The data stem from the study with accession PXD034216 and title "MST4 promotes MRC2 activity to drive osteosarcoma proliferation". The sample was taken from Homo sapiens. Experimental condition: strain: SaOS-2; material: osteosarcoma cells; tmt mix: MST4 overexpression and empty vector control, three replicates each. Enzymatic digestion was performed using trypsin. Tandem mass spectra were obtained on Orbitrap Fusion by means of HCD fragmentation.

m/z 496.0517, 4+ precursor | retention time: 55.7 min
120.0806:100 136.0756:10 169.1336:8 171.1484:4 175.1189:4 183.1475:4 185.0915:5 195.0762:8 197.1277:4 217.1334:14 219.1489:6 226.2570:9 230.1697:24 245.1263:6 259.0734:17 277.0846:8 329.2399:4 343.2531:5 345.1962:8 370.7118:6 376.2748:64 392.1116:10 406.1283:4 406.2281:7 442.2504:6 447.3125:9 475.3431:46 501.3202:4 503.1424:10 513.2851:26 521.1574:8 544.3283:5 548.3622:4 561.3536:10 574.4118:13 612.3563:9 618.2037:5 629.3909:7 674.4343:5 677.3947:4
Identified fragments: 376.2748 = y(1), 447.3125 = y(2), 561.3536 = y(3), 674.4343 = y(4), 345.1962 = b(1), 442.2504 = b(2), 513.2851 = b(3), 612.3563 = b(4), 544.3283 = y(3)-NH3, 230.1697 = intact tag
Likeliest peptide: [TMT6plex]-DPAVQAAILAQLNAK[TMT6plex] [0.99]
Modifications: a TMT 6/10/11-plex tag on the N-terminus and a TMT 6/10/11-plex tag on K15
Elemental formula: C83[13C]8H155N21[15N]2O25
Precursor mass error: +0.2 ppm
Intensity explained: 33%
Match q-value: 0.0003
Source protein: RNA polymerase-associated protein RTF1 homolog (RTF1, Q92541)
Protein positions: 609-623
Observed mass: 1980.178 Da